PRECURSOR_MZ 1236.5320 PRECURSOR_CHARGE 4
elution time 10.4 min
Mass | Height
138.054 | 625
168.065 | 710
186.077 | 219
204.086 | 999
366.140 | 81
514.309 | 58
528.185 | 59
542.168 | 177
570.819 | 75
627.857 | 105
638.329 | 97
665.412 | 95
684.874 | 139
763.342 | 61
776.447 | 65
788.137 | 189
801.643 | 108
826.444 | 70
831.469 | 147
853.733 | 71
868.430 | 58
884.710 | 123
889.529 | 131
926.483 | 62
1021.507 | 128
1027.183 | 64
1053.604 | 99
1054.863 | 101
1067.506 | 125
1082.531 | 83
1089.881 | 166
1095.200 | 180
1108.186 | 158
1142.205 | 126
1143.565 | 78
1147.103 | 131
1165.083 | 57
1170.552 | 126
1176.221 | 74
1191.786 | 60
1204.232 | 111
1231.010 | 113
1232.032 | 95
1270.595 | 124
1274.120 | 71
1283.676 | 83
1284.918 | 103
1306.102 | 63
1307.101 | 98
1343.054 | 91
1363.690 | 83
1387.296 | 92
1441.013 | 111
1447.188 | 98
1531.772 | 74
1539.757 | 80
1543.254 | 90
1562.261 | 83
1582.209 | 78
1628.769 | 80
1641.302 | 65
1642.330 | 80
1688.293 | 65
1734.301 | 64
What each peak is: y3 +DVK[TMTpro] at 665.412 | y5 +TC[Carbamidomethyl] at 926.483 | b5 at 776.447 | b6 +I at 889.529 | b8^2 +HN at 570.819 | b10^2 +LD at 684.874 | b21-NH3^2 at 1306.102 | ox HexNAc fragment at 138.054 | ox HexNAc-2H2O at 168.065 | ox HexNAc-H2O at 186.077 | ox HexNAc at 204.086 | ox HexHexNAc at 366.140 | Y0^2 at 1539.757 | Y1^2 at 1641.302
Peptide call: [TMTpro]-DGSIVIHNLDYSDNGTFTC[Carbamidomethyl]DVK[TMTpro] carrying about 1865 Da of N-glycan of unsettled composition (strong, 90%)

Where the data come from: Origin (species): Homo sapiens. Recorded for this sample: run type: fraction series; material: spinal cord tissue; extract: high-pH reversed-phase peptide fraction; fraction: 57. Protease: trypsin. Note that the data were acquired on Orbitrap Astral with HCD fragmentation.